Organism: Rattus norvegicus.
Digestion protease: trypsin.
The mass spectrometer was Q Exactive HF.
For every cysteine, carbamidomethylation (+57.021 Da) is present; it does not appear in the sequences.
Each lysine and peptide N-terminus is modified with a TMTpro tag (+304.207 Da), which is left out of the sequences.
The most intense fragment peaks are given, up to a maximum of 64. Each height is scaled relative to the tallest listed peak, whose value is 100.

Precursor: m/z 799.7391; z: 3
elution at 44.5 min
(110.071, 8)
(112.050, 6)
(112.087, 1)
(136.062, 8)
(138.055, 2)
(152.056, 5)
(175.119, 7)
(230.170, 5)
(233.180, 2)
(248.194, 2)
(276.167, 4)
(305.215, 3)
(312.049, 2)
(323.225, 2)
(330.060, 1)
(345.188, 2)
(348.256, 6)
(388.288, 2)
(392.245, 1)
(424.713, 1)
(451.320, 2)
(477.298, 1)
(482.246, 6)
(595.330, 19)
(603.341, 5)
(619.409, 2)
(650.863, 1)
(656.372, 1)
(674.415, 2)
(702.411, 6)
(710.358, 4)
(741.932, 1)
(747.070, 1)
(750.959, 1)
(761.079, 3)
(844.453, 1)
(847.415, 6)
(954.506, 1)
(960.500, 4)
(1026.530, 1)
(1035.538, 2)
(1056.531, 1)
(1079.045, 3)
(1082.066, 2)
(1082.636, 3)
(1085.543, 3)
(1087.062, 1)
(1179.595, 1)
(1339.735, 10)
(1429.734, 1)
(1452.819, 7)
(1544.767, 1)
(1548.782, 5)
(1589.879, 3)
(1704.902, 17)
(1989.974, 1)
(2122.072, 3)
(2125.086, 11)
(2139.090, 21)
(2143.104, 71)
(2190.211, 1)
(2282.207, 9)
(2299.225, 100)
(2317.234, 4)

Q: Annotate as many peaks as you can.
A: 110.071 (H immonium) | 112.087 (R-NH3 immonium) | 175.119 (y1) | 276.167 (y2) | 305.215 (tag ion) | 345.188 (y3-H3PO4) | 392.245 (b1) | 477.298 (b3^2+) | 482.246 (y4-H3PO4) | 595.330 (y5-H3PO4) | 710.358 (y6-H3PO4) | 847.415 (y7-H3PO4) | 954.506 (y13-H3PO4^2+) | 960.500 (y8-H3PO4) | 1082.636 (b4) | 1339.735 (b6) | 1452.819 (b7) | 1589.879 (b8) | 1704.902 (b9)

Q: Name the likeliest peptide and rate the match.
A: SKEEQELHDIHS[Phospho]TR (0.95)

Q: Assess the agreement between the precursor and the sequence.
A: The expected m/z is 799.7400, making the error -1.2 ppm.

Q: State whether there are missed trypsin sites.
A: Count: 1. Location: after K2.